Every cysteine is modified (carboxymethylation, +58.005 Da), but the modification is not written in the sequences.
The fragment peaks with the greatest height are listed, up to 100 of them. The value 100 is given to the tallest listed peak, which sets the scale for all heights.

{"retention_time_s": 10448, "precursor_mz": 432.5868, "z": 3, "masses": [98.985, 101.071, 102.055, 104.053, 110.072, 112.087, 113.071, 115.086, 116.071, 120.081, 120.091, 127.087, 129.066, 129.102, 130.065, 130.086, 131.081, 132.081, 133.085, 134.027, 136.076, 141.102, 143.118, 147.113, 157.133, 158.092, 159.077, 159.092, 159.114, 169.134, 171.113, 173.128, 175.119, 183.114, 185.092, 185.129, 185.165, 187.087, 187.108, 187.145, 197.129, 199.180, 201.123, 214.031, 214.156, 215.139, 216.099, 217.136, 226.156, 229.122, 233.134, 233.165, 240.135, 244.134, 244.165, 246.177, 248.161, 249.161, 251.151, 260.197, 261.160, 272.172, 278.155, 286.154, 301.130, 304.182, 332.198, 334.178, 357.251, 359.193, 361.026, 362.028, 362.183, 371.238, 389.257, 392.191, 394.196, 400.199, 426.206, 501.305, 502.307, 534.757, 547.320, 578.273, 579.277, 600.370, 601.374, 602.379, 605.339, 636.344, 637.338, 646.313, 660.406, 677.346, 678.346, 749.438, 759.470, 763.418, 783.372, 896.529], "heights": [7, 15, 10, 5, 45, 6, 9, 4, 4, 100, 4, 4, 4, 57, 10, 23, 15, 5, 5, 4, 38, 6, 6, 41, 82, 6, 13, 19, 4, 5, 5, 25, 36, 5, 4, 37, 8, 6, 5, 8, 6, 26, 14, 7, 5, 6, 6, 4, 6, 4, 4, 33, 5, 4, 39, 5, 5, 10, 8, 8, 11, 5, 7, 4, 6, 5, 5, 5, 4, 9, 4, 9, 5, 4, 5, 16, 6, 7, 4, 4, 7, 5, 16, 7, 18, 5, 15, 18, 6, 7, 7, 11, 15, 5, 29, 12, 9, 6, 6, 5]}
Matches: {"ASQLHVLSAITR": "very strong"}
Modifications: none
Molecular formula: C56H98N18O17
Monoisotopic mass: 1294.7357 Da
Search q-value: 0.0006
Neutral mass: 1294.739 Da
Residues the ladder does not order: A1-S2, Q3-L4, S8-A9, I10-T11
Peak labels: 101.071 -> immonium Q | 110.072 -> immonium H | 112.087 -> immonium R-NH3 | 131.081 -> a2+ | 158.092 -> y1-NH3+ | 159.077 -> b2+ | 175.119 -> y1+ | 371.238 -> y3-H2O+ | 389.257 -> y3+ | 547.320 -> y5+ | 636.344 -> b6+ | 660.406 -> y6+ | 749.438 -> b7+ | 759.470 -> y7+ | 896.529 -> y8+

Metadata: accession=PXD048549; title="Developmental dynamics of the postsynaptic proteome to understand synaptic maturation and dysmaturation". The study covers Callithrix jacchus and Mus musculus. Sample details: health: normal; time: adult; extract: postsynaptic density fraction. Peptides were produced with trypsin as the protease. Instrument and fragmentation method: Q Exactive HF-X, HCD.